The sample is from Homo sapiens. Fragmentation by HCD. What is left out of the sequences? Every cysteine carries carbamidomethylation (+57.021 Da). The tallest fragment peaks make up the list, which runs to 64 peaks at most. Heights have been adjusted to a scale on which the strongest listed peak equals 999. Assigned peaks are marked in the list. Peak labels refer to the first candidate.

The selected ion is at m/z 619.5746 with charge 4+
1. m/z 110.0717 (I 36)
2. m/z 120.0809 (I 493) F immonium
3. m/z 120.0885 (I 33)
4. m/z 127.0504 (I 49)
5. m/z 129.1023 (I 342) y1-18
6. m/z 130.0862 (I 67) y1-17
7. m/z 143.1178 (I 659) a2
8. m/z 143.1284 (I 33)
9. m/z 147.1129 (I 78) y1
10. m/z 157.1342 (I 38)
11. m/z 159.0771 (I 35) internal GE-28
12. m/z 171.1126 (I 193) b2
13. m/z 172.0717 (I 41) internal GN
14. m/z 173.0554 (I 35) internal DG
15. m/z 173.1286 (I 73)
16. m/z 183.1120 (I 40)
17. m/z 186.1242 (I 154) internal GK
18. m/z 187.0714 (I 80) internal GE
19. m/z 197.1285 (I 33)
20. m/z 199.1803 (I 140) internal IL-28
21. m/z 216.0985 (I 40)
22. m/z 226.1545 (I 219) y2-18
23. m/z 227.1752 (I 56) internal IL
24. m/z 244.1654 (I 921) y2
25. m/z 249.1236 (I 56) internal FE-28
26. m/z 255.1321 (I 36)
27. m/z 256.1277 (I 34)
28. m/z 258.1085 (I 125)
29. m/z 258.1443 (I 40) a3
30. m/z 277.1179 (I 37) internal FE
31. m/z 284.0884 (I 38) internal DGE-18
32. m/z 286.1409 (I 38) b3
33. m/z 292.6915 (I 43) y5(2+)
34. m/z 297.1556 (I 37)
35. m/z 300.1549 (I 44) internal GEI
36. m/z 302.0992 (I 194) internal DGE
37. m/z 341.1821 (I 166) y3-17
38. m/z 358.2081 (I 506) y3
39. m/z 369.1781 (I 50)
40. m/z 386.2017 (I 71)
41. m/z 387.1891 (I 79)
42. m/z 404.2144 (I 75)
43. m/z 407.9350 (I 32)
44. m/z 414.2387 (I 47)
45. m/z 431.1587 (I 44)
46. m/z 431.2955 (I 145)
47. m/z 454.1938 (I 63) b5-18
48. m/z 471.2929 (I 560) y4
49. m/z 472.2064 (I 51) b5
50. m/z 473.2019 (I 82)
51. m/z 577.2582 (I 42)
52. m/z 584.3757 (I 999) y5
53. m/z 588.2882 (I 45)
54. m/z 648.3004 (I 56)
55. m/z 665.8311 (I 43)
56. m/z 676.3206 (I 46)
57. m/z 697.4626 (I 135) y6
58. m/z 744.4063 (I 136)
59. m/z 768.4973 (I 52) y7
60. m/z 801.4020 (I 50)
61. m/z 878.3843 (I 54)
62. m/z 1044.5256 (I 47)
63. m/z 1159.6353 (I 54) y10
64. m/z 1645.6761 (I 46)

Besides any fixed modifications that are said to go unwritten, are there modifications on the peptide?
No modifications to list.

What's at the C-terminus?
K (lysine).

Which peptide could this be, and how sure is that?
GLDGEIGNFEVGKEFDAILINPK
P(correct): 0.99

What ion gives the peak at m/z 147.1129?
m/z 147.1129 is assigned as y1, that is, the last residue (K), charge 1+.

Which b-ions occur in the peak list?
b2, b3 and b5.